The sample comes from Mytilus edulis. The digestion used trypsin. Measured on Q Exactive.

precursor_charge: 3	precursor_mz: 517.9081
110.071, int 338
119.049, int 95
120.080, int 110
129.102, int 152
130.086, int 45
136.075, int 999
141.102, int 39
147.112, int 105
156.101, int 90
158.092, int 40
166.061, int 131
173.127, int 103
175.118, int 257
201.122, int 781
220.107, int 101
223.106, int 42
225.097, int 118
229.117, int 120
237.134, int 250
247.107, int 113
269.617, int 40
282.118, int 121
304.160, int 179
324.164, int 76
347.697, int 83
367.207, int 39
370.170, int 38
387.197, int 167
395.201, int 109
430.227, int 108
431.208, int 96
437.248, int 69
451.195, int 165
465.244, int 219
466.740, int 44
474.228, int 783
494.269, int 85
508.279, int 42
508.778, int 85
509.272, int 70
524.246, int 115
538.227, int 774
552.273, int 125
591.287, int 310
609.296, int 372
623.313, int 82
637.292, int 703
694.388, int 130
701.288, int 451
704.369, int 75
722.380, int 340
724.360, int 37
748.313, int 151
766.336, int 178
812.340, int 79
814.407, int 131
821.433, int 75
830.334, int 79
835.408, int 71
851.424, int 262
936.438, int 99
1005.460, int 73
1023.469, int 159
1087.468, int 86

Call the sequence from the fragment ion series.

The precursor at m/z 517.9081, charge 3+, has a neutral mass of 1550.702 Da.

The y-ion series, read from the C-terminus, with a start of 19.018 (water plus a proton):
y1 175.118: +156.100 = R
y2 304.160: +129.042 = E
y3 451.195: +147.035 = M(+15.99)
y4 538.227: +87.032 = S
y5 701.288: +163.061 = Y
y6 830.334: +129.046 = E
y? 1087.468: +257.134 = a gap consistent with A + W, or E + K, or R + T
Subtracting the last y ion from MH+: 464.24 = residues left unassigned

b fragments, read from the N-terminus, starting with one proton (1.007):
b2 229.117: +228.110 = a gap consistent with D + L/I, or E + V, or M + P
b4 465.244: +236.127 = a gap consistent with H + V
b5 552.273: +87.029 = S
b6 609.296: +57.023 = G
b7 722.380: +113.084 = L/I
b8 851.424: +129.044 = E

From these steps alone: [228.110][236.127]SGLEYSM(ox)ER. Read L as L or I.

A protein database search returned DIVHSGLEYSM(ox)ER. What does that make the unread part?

Gap 228.110 -> DI (228.111)
Gap 236.127 -> VH (236.127)
Whole peptide: calculated 1550.704 Da, measured 1550.702.

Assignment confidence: 0.99
Annotation:
mz,ion
110.071,immonium H
136.075,immonium Y
158.092,y1-NH3
175.118,y1
201.122,a2
225.097,int(HS)
229.117,b2
237.134,int(VH)
269.617,y4^2
282.118,int(HSG)
304.160,y2
324.164,int(VHS)
387.197,y3-CH4SO
395.201,int(HSGL)
437.248,a4
451.195,y3
465.244,b4
474.228,y4-CH4SO
538.227,y4
552.273,b5
591.287,b6-H2O
609.296,b6
637.292,y5-CH4SO
694.388,a7
701.288,y5
704.369,b7-H2O
722.380,b7
766.336,y6-CH4SO
830.334,y6
851.424,b8
936.438,y8-CH4SO
1023.469,y9-CH4SO
1087.468,y9